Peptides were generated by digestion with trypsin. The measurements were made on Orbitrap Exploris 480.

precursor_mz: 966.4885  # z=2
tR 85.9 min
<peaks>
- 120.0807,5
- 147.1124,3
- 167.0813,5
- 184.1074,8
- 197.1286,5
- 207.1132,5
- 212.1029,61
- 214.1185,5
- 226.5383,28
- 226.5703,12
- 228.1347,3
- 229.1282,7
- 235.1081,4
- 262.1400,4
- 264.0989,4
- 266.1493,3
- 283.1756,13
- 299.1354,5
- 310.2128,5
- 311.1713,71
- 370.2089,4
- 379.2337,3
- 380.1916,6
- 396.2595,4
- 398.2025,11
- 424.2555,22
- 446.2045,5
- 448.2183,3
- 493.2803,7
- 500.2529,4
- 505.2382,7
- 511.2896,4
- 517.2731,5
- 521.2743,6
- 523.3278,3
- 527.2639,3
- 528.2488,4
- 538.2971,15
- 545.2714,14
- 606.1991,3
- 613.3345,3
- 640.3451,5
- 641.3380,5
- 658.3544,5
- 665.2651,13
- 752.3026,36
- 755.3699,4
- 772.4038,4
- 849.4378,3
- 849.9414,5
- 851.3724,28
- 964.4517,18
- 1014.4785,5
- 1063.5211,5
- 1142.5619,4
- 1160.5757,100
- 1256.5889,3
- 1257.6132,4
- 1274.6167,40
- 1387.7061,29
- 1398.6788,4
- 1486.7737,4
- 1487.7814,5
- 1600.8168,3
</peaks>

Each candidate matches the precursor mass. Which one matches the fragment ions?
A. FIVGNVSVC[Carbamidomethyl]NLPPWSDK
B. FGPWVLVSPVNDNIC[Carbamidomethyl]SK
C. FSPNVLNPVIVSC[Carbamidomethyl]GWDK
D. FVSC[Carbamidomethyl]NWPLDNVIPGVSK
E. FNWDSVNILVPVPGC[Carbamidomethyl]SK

C

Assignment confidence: 0.99
Peak labels: 120.0807 = immonium F | 147.1124 = y1 | 184.1074 = PN-CO internal | 197.1286 = PV internal | 207.1132 = a2 | 212.1029 = PN internal | 214.1185 = NV internal | 228.1347 = LN internal | 235.1081 = b2 | 262.1400 = y2 | 299.1354 = SPN internal | 310.2128 = PVI internal | 311.1713 = PNV internal | 398.2025 = SPNV internal | 424.2555 = PNVL internal | 446.2045 = b4 | 448.2183 = y3 | 505.2382 = y4 | 517.2731 = a5 | 527.2639 = b5-H2O | 528.2488 = b5-NH3 | 538.2971 = PNVLN internal | 545.2714 = b5 | 640.3451 = b6-H2O | 658.3544 = b6 | 665.2651 = y5 | 752.3026 = y6 | 755.3699 = b7-NH3 | 772.4038 = b7 | 849.4378 = y15++ | 849.9414 = y15++ isotope | 851.3724 = y7 | 964.4517 = y8 | 1063.5211 = y9 | 1142.5619 = y10-H2O | 1160.5757 = y10 | 1274.6167 = y11 | 1387.7061 = y12 | 1486.7737 = y13 | 1487.7814 = y13 isotope | 1600.8168 = y14